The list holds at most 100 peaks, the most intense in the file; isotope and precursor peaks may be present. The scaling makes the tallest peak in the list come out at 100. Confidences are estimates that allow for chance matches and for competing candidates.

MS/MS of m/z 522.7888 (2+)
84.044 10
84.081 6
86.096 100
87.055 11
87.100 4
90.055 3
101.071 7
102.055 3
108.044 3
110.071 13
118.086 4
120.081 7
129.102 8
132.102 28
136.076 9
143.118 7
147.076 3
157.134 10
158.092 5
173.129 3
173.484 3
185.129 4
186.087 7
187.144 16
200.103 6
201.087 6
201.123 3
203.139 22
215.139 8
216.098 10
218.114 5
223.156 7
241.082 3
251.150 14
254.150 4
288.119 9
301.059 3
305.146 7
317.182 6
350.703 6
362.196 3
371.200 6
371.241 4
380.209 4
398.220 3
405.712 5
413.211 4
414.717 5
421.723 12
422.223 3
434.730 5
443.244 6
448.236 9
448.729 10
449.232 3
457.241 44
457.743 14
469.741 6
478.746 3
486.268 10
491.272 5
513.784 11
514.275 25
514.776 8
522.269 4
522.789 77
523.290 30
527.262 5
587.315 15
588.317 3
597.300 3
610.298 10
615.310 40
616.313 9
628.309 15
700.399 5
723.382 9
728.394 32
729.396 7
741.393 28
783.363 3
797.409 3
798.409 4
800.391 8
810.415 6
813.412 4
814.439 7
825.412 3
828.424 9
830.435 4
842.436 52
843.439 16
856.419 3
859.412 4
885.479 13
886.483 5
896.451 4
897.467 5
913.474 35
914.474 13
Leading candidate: TLRDEINAI (very strong)
Modifications: none
Share of listed intensity explained: 69%
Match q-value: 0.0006
Protein match: Methionine synthase (MTR, Q99707)
Position in protein: 17-25
Precursor neutral mass: 1043.563 Da
Peak labels:
| m/z | ion |
|---|---|
| 132.10 | y1+ |
| 203.14 | y2+ |
| 317.18 | y3+ |
| 830.44 | y7+ |
| 215.14 | b2+ |
| 371.24 | b3+ |
| 486.27 | b4+ |
| 615.31 | b5+ |
| 728.39 | b6+ |
| 842.44 | b7+ |
| 421.72 | b7++ |
| 913.47 | b8+ |
| 457.24 | b8++ |
| 185.13 | y2-H2O+ |
| 813.41 | y7-NH3+ |
| 597.30 | b5-H2O+ |
| 825.41 | b7-NH3+ |
| 413.21 | b7-NH3++ |
| 896.45 | b8-NH3+ |
| 448.24 | b8-H2O++ |
| 448.73 | b8-NH3++ |
| 187.14 | a2+ |
| 587.32 | a5+ |
| 700.40 | a6+ |
| 814.44 | a7+ |
| 885.48 | a8+ |
| 513.78 | prec-H2O++ |
| 514.28 | prec-NH3++ |
| 522.79 | prec++ |
| 158.09 | internal NA-CO |
| 186.09 | internal NA |
| 84.04 | immonium E-H2O |
| 86.10 | immonium L/I |
| 87.06 | immonium N |
| 102.06 | immonium E |
| 87.10 | immonium L/I isotope |
| 422.22 | b7++ isotope |
| 449.23 | b8-NH3++ isotope |
| 457.74 | b8++ isotope |
| 514.78 | prec-NH3++ isotope |
| 523.29 | prec++ isotope |
| 588.32 | a5+ isotope |
| 616.31 | b5+ isotope |
| 729.40 | b6+ isotope |
| 843.44 | b7+ isotope |
| 886.48 | a8+ isotope |
| 914.47 | b8+ isotope |
Likely interfering peptide: HLFETISQA, charge 2, m/z 523.27; its peaks: y1+ 90.06, y2+ 218.11, b2+ 251.15, y3+ 305.15, b3+ 398.22, b4+ 527.26, b5+ 628.31, b6+ 741.39, b7+ 828.42

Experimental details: The sample derives from Homo sapiens. Experimental condition: run type: fraction series; strain: SK-N-MC expressing HLA-A*02:01; material: cells; health: Ewing sarcoma; treatment: interferon gamma; dose: 100 IU/mL; time: 24 h; extract: HLA class I peptides (bb7.2 immunoprecipitation); fraction: 9. Data were acquired on peptides that had not been treated with a protease. The measurements used Orbitrap Fusion as the mass spectrometer and HCD for fragmentation.